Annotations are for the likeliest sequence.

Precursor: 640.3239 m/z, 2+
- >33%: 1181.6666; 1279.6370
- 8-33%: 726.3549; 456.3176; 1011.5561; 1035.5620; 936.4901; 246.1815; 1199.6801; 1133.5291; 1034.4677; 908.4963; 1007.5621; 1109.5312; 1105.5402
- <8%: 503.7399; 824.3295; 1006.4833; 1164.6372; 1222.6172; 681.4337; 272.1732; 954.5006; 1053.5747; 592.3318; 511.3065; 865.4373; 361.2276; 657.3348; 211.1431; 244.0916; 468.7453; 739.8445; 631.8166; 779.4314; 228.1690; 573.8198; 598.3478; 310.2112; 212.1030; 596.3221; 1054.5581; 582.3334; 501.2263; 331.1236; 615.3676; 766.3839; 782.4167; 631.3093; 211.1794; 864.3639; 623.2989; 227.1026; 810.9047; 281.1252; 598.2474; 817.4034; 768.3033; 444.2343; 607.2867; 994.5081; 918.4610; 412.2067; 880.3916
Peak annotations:
ion	m/z
y2-H2O	228.1690
y2	246.1815
PLV internal	310.2112
SQD internal	331.1236
b8-H3PO4(2+)	412.2067
y4	456.3176
b9-H3PO4(2+)	468.7453
b5	501.2263
prec-H2O(2+)	631.3093
prec-NH3(2+)	631.8166
b6	657.3348
y6-H3PO4	681.4337
b7-H3PO4	726.3549
b7	824.3295
b9-H3PO4	936.4901
y9-H3PO4	1011.5561
b9	1034.4677
b10-H3PO4	1035.5620
a10	1105.5402
y9	1109.5312
b10	1133.5291
y10	1222.6172
prec	1279.6370
Putative peptide: GISQDRS[Phospho]PLVK
How sure: 99%
Modified residues: phosphorylation on S7
Calculated mass: 1278.6333 Da
Error: -0.1 ppm
Explained intensity: 56%
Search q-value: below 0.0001
Protein match: Rho GTPase-activating protein 21 (ARHGAP21, Q5T5U3)
Residues: 610-620
Measured neutral mass: 1278.633 Da
Residues the ladder does not order: S3-D5, P8-L9

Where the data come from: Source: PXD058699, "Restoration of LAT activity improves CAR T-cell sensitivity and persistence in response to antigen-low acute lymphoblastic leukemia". The specimen is from Homo sapiens. Enzyme: trypsin. The data come from Q Exactive HF-X. Note that fragments of known charge are reported as if singly charged.